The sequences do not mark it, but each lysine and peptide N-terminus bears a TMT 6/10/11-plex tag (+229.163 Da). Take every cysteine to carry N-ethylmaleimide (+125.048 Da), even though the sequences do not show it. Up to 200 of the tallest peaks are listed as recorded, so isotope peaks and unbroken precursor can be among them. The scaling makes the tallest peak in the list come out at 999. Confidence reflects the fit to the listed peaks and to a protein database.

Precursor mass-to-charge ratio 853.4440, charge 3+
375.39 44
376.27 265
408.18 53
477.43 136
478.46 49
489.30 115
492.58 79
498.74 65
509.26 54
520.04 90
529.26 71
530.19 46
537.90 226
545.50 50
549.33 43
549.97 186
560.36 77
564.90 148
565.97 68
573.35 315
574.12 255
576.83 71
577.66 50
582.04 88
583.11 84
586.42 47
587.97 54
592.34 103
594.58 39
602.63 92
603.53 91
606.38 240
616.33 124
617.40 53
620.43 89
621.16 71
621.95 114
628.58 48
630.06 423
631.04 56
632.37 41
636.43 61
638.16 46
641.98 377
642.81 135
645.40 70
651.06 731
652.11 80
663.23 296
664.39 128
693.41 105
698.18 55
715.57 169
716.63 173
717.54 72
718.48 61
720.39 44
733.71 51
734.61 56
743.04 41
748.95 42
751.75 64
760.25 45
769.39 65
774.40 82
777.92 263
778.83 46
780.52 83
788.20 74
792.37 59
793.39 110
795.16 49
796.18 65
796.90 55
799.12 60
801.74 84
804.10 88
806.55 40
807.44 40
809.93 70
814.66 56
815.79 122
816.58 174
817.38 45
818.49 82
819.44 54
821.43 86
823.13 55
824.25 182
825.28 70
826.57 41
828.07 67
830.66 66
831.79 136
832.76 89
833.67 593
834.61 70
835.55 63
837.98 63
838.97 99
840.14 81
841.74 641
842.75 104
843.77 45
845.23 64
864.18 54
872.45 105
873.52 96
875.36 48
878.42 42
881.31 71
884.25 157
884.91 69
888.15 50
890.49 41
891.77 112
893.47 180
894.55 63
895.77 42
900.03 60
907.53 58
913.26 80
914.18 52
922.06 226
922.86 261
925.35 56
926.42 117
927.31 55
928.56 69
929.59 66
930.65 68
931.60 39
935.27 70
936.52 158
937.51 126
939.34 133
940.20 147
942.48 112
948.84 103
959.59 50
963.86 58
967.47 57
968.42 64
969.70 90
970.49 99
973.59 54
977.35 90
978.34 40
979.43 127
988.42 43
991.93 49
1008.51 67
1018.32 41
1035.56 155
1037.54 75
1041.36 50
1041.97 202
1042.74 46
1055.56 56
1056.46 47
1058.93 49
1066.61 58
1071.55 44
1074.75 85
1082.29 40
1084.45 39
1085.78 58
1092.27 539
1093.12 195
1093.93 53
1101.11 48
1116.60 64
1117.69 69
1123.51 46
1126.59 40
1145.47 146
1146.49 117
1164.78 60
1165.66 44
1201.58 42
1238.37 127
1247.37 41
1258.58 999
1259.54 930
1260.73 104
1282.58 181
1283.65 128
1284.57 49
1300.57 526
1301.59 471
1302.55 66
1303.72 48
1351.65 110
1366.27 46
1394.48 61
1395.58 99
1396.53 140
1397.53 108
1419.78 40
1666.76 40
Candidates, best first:
- DASLTNQDALPFYTEGETK (99%)
Mods: only the fixed ones
Theoretical neutral mass: 2557.2954 Da
Explained intensity: 37%
Bonds covered: 9 of 18
Protein match: Microtubule-actin cross-linking factor 1, isoforms 1/2/3/4 (Macf1, Q9QXZ0)
Neutral mass: 2557.310 Da
Residues the ladder does not order: D1-L4, T5-A9, P11-Y13
Ions assigned:
376.27 → y1
477.43 → y2
478.46 → y2 M+1
573.35 → b9²⁺
606.38 → y3
616.33 → b4
617.40 → b4 M+1
630.06 → b10²⁺
641.98 → y9-H2O²⁺
651.06 → y9²⁺
663.23 → y4
664.39 → y4 M+1
774.40 → y5-H2O
792.37 → y5
833.67 → b13²⁺
884.25 → b14²⁺
893.47 → y6
894.55 → y6 M+1
942.48 → b7-NH3
1041.97 → b17²⁺
1092.27 → b18²⁺
1145.47 → b9
1146.49 → b9 M+1
1258.58 → b10
1259.54 → b10 M+1
1300.57 → y9
1301.59 → y9 M+1

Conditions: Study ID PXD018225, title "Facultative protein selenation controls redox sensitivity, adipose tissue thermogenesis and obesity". Material from Mus musculus was analysed. Digestion was done with trypsin. These are CID spectra acquired on LTQ Orbitrap Velos. Expect fragment mass errors of up to 0.5 m/z.